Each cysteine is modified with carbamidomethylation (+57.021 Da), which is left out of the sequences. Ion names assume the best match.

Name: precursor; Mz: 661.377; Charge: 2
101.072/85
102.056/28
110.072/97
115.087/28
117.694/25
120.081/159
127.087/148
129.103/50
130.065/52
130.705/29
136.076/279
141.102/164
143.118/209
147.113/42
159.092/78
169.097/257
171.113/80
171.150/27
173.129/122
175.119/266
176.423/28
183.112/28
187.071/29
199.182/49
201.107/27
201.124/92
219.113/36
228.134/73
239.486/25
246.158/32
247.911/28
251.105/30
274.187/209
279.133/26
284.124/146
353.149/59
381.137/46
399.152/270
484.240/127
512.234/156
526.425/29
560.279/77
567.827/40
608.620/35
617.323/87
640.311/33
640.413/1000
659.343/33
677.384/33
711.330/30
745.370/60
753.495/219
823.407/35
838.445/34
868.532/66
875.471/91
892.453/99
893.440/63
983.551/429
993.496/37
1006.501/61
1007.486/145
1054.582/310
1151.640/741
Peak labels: {"640.413": "y6", "1151.640": "y11", "983.551": "y9", "1054.582": "y10", "399.152": "int. PADD", "175.119": "y1", "169.097": "int. PA", "753.495": "y7", "143.118": "a2", "141.102": "int. PA-28", "512.234": "int. PADDL", "284.124": "int. PAD", "171.113": "b2", "868.532": "y8", "246.158": "y2", "187.071": "int. AD"}
Rank 1: GIPADDLPLALAR
ID confidence: secure, 99%
Chemical formula: C59H100N16O18
Share of listed intensity explained: 58%
Cleavages seen: 8 of 12
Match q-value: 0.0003
Source protein: DNA mismatch repair protein MutL (mutL, Q9HUL8)
Protein positions: 66-78
Observed mass: 1320.739 Da
Order taken from the database: G1-I2, P8-L11

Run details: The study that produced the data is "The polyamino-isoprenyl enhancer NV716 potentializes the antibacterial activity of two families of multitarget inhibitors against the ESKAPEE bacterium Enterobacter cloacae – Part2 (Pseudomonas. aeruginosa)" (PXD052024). The sample comes from Pseudomonas aeruginosa BWHPSA046. Experimental condition: strain: PAO1; material: total cell lysate; extract: streptavidin enrichment of desthiobiotin-clicked proteins. The digestion used trypsin. Spectra from Q Exactive Plus. Processing: isotope clusters collapsed and converted to charge 1; other peaks left as measured.